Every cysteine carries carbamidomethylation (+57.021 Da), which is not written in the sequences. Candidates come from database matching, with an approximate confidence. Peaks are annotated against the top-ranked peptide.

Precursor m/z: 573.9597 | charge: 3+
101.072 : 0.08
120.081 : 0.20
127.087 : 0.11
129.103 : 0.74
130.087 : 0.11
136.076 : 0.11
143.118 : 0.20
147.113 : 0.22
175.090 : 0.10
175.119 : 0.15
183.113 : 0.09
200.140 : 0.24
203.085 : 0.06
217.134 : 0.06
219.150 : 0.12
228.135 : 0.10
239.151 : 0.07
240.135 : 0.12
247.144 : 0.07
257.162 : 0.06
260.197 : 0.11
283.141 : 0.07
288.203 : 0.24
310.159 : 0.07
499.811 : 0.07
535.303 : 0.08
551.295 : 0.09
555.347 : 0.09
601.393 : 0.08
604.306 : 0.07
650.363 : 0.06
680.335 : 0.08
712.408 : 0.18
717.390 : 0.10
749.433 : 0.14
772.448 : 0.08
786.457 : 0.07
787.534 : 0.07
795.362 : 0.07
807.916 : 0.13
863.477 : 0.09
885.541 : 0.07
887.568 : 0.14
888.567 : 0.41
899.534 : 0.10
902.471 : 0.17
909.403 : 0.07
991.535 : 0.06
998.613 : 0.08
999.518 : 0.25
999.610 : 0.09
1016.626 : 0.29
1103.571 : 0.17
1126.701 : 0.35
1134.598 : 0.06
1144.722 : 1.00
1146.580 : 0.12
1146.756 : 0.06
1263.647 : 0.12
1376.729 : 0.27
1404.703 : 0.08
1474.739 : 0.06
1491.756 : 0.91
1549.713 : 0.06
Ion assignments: 175.119 is y1 +R; 551.295 is y4 +TQF; 680.335 is y5 +E; 795.362 is y6 +D; 909.403 is y7 +N; 712.408 is b6; 219.150 is b4-NH3 2+; 101.072 is imm(Q); 120.081 is imm(F)
ID: AIRLEEVNDETQFR
Certainty: 0.90
Competing matches: n/a
Chemical formula: C73H118N22O26; Taxon: Trypanosoma brucei; Neutral mass: 1718.857 Da

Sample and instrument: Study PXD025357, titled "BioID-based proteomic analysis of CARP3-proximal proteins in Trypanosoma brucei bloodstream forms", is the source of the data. Taxon: Trypanosoma brucei. Conditions of this sample: material: cells; time: bloodstream form. Digest: trypsin. MS/MS acquired on Q Exactive. Processing: isotope clusters collapsed and converted to charge 1; other peaks left as measured.